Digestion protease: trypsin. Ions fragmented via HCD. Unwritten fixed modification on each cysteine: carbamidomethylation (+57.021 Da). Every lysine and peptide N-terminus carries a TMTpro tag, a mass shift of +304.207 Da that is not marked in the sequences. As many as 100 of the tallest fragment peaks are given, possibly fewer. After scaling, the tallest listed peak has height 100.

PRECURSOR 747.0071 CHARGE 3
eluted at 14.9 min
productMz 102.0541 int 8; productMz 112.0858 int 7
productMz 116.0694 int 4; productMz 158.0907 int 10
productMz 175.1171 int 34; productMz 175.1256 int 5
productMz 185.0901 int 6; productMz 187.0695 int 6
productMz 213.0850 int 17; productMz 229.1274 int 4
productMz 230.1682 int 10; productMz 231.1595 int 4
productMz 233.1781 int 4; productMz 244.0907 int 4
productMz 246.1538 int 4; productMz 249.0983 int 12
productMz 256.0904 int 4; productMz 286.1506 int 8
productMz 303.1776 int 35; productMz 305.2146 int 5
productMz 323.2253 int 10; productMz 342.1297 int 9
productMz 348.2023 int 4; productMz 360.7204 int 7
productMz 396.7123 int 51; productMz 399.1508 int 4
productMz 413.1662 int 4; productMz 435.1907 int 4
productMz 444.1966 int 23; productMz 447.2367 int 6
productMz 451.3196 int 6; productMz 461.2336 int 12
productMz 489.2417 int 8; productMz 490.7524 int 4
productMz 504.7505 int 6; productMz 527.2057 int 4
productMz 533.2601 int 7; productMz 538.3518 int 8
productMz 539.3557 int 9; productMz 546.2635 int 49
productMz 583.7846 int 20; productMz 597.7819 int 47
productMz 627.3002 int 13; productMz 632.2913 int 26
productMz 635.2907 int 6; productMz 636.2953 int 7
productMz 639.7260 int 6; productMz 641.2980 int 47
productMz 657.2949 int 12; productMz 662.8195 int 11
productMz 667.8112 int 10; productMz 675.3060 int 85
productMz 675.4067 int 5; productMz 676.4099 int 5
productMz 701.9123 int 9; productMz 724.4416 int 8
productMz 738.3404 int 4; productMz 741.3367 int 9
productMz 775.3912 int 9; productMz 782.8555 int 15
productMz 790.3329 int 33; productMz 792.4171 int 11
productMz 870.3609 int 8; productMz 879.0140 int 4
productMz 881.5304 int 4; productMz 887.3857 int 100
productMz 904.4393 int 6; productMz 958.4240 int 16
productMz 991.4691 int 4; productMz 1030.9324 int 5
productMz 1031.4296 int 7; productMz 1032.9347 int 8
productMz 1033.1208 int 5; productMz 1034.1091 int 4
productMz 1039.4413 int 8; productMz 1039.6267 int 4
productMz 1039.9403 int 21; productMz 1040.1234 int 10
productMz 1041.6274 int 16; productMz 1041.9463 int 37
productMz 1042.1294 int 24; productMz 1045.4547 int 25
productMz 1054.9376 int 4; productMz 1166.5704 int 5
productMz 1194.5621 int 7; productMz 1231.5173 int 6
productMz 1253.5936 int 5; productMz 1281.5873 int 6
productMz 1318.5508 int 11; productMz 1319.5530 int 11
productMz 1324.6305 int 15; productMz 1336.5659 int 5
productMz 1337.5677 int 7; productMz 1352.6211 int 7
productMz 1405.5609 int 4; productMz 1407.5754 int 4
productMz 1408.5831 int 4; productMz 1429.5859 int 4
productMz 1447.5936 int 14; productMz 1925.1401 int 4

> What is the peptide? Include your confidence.
RESDESGESAPDEGGEGAR
ID confidence: 99%

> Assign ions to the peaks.
175.1171: y1+ +R; 246.1538: y2+ +A; 303.1776: y3+ +G; 489.2417: y5+ +GE; 546.2635: y6+ +G; 675.3060: y7+ +E; 790.3329: y8+ +D; 887.3857: y9+ +P; 444.1966: y9++; 958.4240: y10+ +A; 1045.4547: y11+ +S; 1231.5173: y13+ +GE; 1318.5508: y14+ +S; 1447.5936: y15+ +E; 231.1595: b1++ +R; 792.4171: b4+ +ESD; 396.7123: b4++; 461.2336: b5++ +E; 504.7505: b6++ +S; 533.2601: b7++ +G; 1194.5621: b8+ +E; 597.7819: b8++; 1281.5873: b9+ +S; 641.2980: b9++; 1352.6211: b10+ +A; 782.8555: b12++ +PD; 158.0907: y1-NH3+; 229.1274: y2-NH3+; 286.1506: y3-NH3+; 657.2949: y7-H2O+; 870.3609: y9-NH3+; 435.1907: y9-H2O++; 1429.5859: y15-H2O+; 775.3912: b4-NH3+; 904.4393: b5-NH3+; 991.4691: b6-NH3+; 632.2913: b9-H2O++; 667.8112: b10-H2O++; 1253.5936: a9+; 1324.6305: a10+; 741.3367: prec-NH3+++; 185.0901: int PD-CO; 187.0695: int GE; 213.0850: int PD; 244.0907: int EGG; 342.1297: int PDE; 399.1508: int PDEG; 413.1662: int APDE; 102.0541: immonium E; 112.0858: immonium R-NH3; 305.2146: tag ion; 1319.5530: y14+ isotope